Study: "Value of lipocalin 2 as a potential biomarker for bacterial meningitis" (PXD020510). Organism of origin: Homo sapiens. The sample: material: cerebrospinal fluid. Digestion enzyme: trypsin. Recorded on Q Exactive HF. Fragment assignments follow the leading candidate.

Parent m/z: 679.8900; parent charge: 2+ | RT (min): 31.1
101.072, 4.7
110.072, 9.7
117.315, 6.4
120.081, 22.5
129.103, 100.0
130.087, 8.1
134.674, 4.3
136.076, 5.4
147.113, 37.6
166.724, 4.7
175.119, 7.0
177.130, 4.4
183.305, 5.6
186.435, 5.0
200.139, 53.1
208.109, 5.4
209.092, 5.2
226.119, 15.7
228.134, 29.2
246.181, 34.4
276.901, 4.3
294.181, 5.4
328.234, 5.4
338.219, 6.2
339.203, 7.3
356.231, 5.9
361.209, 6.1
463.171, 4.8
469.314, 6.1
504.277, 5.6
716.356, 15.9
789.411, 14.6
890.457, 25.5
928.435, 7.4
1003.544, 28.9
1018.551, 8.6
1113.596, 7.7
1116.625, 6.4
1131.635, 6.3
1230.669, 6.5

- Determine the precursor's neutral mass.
  Applying (m/z − 1.00728) × 2 yields 1357.765 Da.

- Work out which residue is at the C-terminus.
  K, lysine.

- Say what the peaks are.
  147.113,y1 +K
246.181,y2 +V
361.209,y3 +D
789.411,y7
890.457,y8 +T
1003.544,y9 +L
1116.625,y10 +I
1230.669,y11 +N
356.231,b3 +KNI
469.314,b4 +L
1113.596,b10
129.103,y1-18
130.087,y1-17
226.119,b2-17
338.219,b3-18
339.203,b3-17
328.234,a3
200.139,int. NI-28
228.134,int. NI

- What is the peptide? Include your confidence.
  KNILTSNNIDVK - 99%

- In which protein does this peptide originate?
  Apolipoprotein D (APOD, P05090), residues 164 to 175.